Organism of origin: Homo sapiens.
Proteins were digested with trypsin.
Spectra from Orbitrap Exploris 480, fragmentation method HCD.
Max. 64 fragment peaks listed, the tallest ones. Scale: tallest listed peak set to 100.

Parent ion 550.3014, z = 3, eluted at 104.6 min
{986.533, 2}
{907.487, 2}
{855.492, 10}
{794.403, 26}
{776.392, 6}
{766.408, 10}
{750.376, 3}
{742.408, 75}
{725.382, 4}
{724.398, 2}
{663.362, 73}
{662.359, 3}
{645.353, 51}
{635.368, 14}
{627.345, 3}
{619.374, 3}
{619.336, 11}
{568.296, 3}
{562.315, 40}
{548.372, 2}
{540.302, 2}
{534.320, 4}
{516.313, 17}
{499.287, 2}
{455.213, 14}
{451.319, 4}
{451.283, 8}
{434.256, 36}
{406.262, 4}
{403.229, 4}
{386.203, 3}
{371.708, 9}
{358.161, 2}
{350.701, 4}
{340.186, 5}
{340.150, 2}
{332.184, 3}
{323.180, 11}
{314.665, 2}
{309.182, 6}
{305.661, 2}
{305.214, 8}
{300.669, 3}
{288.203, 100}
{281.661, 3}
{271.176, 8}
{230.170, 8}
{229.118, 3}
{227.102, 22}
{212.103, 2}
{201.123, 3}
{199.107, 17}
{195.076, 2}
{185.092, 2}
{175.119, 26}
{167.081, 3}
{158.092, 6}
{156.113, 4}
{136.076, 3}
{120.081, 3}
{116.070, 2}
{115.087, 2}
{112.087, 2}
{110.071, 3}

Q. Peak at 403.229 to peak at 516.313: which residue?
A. The gap comes to 113.084. The residue that fits is leucine or isoleucine (L/I), residue mass 113.084.

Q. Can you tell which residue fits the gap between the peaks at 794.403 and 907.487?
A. The residue mass of leucine or isoleucine (L/I) is 113.084, which matches the gap of 113.084.

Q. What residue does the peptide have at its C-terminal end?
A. It is arginine (R).

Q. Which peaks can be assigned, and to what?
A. 175.119 y1 | 288.203 y2 | 403.229 y3 | 516.313 y4 | 645.353 y5 | 323.180 y5 2+ | 742.408 y6 | 371.708 y6 2+ | 855.492 y7 | 986.533 y8 | 434.256 b1 | 562.315 b2 | 663.362 b3 | 794.403 b4 | 907.487 b5 | 158.092 y1-NH3 | 271.176 y2-NH3 | 386.203 y3-NH3 | 499.287 y4-NH3 | 627.345 y5-H2O | 314.665 y5-NH3 2+ | 724.398 y6-H2O | 725.382 y6-NH3 | 776.392 b4-H2O | 406.262 a1 | 534.320 a2 | 635.368 a3 | 766.408 a4 | 199.107 int(PE-CO) | 201.123 int(LD-CO) | 227.102 int(PE) | 229.118 int(LD) | 340.150 int(ELD-H2O) | 340.186 int(LPE) | 358.161 int(ELD) | 455.213 int(PELD) | 568.296 int(PELDL) | 112.087 Imm-R-NH3 | 305.214 intact tag

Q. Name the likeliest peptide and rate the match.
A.
1. (+304.21)-EQTMLPELDLR (prob. 0.99)

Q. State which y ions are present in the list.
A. y1, y2, y3, y4, y5, y6, y7 and y8.